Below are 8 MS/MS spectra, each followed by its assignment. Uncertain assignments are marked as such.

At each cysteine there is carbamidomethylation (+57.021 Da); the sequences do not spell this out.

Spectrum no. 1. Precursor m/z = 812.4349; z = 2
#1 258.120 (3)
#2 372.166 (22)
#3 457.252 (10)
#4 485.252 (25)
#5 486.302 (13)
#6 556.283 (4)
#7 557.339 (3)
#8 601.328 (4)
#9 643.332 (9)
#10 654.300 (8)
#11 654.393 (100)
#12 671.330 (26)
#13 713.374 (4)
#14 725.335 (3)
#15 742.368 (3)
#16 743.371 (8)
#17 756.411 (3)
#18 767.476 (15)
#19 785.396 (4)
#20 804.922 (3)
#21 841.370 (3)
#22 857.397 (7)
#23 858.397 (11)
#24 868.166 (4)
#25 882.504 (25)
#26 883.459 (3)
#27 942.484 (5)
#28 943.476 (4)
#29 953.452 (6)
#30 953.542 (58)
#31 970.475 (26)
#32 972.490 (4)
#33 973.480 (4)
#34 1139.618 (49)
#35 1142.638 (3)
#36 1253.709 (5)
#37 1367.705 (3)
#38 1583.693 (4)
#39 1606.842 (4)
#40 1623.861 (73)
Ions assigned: 486.302 y3 +PK[hydroxyisobutyryl]R, 557.339 y4 +A, 654.393 y5 +P, 767.476 y6 +I, 882.504 y7 +D, 953.542 y8 +A, 1139.618 y9 +W, 258.120 b2 +AW, 372.166 b3 +N, 485.252 b4 +I, 671.330 b5 +W, 742.368 b6 +A, 857.397 b7 +D, 970.475 b8 +I, 654.300 b5-NH3, 725.335 b6-NH3, 953.452 b8-NH3, 457.252 a4, 643.332 a5, 942.484 a8, 1623.861 p
Peptide candidates:
1) AWNIWADIPAPK[hydroxyisobutyryl]R | 0.90
Modified residues: hydroxyisobutyrylation on K12; Species: Mus musculus; Observed mass: 1622.855 Da; Order taken from the database: A1-W2, P11-R13

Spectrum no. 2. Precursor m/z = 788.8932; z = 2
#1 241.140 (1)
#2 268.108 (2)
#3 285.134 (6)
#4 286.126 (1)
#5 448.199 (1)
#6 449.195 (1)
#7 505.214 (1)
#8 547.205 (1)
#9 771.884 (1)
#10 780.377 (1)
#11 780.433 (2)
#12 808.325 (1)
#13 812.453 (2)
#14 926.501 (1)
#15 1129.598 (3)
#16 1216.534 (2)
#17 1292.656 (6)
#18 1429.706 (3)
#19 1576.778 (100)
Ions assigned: 1129.598 y9, 1292.656 y10 +Y, 1429.706 y11 +H, 285.134 b2 +FH, 448.199 b3 +Y, 505.214 b4 +G, 1216.534 b10, 780.377 p-NH3^2, 1576.778 p
Peptide candidates:
1) FHYGFNSSYLK[hydroxyisobutyryl]K | 0.40
Observed mass: 1575.772 Da

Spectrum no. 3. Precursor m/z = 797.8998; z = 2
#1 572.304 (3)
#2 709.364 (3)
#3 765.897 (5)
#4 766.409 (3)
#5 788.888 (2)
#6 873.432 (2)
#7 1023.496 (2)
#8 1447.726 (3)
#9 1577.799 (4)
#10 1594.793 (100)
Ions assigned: 572.304 y5, 709.364 y6 +H, 1447.726 y11, 1023.496 b7, 765.897 p-CH4SO^2, 788.888 p-H2O^2, 1594.793 p
Peptide candidates:
1) FM[Oxidation]TK[hydroxyisobutyryl]IYHPNVDK | 0.35
Observed mass: 1593.785 Da

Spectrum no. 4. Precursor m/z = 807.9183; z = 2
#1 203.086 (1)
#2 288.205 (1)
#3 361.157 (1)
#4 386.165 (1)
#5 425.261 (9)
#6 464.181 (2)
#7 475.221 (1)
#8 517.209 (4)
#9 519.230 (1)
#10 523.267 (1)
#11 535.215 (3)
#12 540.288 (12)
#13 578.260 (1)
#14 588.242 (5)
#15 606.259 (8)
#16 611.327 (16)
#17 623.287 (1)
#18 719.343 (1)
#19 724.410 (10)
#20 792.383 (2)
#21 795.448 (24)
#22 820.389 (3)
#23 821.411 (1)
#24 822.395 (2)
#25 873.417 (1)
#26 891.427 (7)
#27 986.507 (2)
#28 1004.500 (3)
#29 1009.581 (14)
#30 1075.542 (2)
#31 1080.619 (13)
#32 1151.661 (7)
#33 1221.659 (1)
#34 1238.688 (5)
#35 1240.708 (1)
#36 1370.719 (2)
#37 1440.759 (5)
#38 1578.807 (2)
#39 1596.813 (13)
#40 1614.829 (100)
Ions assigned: 288.205 y2 +IR, 425.261 y3 +H, 540.288 y4 +D, 611.327 y5 +A, 724.410 y6 +I, 795.448 y7 +A, 1009.581 y8 +K[hydroxyisobutyryl], 1080.619 y9 +A, 1151.661 y10 +A, 1238.688 y11 +S, 1440.759 y13 +AM, 464.181 b5, 535.215 b6 +A, 606.259 b7 +A, 820.389 b8 +K[hydroxyisobutyryl], 891.427 b9 +A, 1004.500 b10 +I, 1075.542 b11 +A, 523.267 y4-NH3, 1221.659 y11-NH3, 517.209 b6-H2O, 588.242 b7-H2O, 873.417 b9-H2O, 986.507 b10-H2O, 578.260 a7, 1614.829 p, 203.086 int AM, 361.157 int AMSA
Peptide candidates:
1) SSAMSAAK[hydroxyisobutyryl]AIADHIR | 0.90
Modified residues: hydroxyisobutyrylation on K8; Species: Mus musculus; Observed mass: 1613.822 Da; Order taken from the database: A3-M4, I14-R15

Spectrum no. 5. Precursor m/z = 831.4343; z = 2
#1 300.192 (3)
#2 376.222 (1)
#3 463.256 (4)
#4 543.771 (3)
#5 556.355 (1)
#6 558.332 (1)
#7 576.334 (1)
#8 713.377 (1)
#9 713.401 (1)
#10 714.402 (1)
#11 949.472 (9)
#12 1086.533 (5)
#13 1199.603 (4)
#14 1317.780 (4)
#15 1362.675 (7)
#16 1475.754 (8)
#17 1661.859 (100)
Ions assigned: 376.222 y4, 949.472 y10, 1086.533 y11 +H, 543.771 y11^2, 1199.603 y12 +I, 1362.675 y13 +Y, 1475.754 y14 +I, 300.192 b3 +SVI, 463.256 b4 +Y, 576.334 b5 +I, 713.401 b6 +H, 558.332 b5-H2O, 1661.859 p
Peptide candidates:
1) SVIYIHGGGW[Dioxidation]ALASAK | 0.35
Observed mass: 1660.854 Da

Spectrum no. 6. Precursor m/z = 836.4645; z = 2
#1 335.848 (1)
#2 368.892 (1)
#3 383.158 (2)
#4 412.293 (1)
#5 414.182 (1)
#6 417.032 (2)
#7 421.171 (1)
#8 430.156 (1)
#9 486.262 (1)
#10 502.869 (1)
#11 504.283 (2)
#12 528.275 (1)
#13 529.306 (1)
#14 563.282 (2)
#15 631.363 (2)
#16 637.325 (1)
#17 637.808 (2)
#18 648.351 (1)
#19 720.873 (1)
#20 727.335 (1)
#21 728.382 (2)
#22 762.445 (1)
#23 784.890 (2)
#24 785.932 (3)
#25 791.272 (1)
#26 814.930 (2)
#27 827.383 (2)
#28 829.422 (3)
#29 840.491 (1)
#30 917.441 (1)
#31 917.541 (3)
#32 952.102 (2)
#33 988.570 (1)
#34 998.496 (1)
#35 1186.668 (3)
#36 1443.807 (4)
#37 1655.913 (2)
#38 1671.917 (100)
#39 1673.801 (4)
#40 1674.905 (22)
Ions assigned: 1186.668 y10, 1443.807 y12 +KE, 486.262 b4, 998.496 b9, 1671.917 p
Peptide candidates:
1) LDKEQAALEKLEAK[hydroxyisobutyryl] | 0.30
Observed mass: 1670.914 Da

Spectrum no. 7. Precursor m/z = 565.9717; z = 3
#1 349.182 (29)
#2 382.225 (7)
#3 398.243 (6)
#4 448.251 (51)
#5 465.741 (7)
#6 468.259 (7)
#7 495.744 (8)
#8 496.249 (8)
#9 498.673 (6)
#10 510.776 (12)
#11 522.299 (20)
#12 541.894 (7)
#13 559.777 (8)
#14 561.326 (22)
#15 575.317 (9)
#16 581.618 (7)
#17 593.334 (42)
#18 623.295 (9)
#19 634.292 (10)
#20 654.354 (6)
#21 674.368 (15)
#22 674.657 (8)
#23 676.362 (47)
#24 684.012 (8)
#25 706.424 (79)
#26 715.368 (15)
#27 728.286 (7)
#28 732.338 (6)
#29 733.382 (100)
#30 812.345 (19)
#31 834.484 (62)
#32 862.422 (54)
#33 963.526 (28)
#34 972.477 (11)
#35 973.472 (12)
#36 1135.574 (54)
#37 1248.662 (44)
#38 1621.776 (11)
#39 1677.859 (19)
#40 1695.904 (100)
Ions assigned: 349.182 y3 +SSR, 448.251 y4 +V, 676.362 y6 +DL, 733.382 y7 +G, 862.422 y8 +E, 495.744 y9^2 +Q, 522.299 b4, 593.334 b5 +A, 706.424 b6 +L, 834.484 b7 +Q, 963.526 b8 +E, 510.776 b9^2 +G, 1135.574 b10 +D, 1248.662 b11 +L, 674.368 b12^2 +V, 715.368 y7-H2O, 972.477 y9-H2O, 559.777 b10-NH3^2, 1695.904 p, 496.249 y9^2 iso1, 973.472 y9-H2O iso1
Peptide candidates:
1) GHIK[hydroxyisobutyryl]ALQEGDLVSSR | 0.90
Modified residues: hydroxyisobutyrylation on K4; Species: Mus musculus; Observed mass: 1694.893 Da; Order taken from the database: G1-K4, S13-R15

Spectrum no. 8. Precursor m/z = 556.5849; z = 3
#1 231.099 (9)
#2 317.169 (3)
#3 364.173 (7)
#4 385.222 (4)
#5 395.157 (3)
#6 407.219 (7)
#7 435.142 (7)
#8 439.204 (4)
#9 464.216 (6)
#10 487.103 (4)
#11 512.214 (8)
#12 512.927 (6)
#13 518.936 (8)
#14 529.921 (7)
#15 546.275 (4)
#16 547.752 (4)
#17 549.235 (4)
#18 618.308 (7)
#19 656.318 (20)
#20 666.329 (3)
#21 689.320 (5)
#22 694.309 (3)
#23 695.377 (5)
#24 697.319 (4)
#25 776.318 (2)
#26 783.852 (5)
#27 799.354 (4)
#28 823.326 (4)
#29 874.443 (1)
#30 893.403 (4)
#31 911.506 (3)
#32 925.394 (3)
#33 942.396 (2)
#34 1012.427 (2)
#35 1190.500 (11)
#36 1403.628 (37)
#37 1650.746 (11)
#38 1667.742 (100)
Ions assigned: 656.318 y6, 364.173 y7^2 +A, 1403.628 y12, 783.852 y13^2 +Y, 697.319 b5, 1012.427 b8 +DEA, 1667.742 p
Peptide candidates:
1) TYK[hydroxyisobutyryl]M[Oxidation]ADEAGSEAHR | 0.25
Observed mass: 1666.733 Da

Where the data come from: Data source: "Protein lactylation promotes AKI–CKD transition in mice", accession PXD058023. Sampled organism(s): Mus musculus. enzyme=trypsin. Instrument of acquisition: timsTOF Pro. Note that fragments of known charge are reported as if singly charged.